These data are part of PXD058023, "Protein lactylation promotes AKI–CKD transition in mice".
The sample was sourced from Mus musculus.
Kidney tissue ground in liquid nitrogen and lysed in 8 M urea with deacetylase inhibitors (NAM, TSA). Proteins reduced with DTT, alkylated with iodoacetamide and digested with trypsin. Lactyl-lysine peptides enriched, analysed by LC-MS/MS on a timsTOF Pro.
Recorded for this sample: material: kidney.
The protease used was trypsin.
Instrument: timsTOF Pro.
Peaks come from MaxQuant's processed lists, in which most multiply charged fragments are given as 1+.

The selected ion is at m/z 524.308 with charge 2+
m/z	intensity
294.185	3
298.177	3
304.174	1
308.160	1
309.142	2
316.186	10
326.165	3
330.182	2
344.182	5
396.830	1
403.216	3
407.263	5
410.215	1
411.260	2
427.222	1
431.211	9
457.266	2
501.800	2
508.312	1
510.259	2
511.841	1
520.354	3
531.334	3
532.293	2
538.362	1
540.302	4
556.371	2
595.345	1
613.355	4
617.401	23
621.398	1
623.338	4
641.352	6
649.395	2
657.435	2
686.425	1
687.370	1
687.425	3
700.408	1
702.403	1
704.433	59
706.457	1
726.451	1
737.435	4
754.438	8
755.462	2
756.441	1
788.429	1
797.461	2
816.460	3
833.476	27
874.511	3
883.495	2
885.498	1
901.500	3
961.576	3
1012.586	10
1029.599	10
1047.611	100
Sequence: K(hib)ESPLLFK [highly likely]
Mods: hydroxyisobutyrylation on K1
Molecular formula: C50H82N10O14
Calculated monoisotopic mass: 1046.6012 Da
Explained intensity: 78%
Bonds covered: 7 of 7
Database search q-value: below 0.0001
Organism: Mus musculus
Measured neutral mass: 1046.601 Da
Residues the ladder does not order: none
Peaks accounted for:
mz,ion
294.19,y2
298.18,internal SPL
316.19,a2
326.17,b2-H2O
344.18,b2
403.22,a3
407.26,y3
411.26,internal SPLL
431.21,b3
510.26,b4-H2O
520.35,y4
613.36,a5
617.40,y5
623.34,b5-H2O
641.35,b5
686.43,y6-H2O
704.43,y6
754.44,b6
816.46,y7-NH3
833.48,y7
883.50,b7-H2O
901.50,b7
1047.61,parent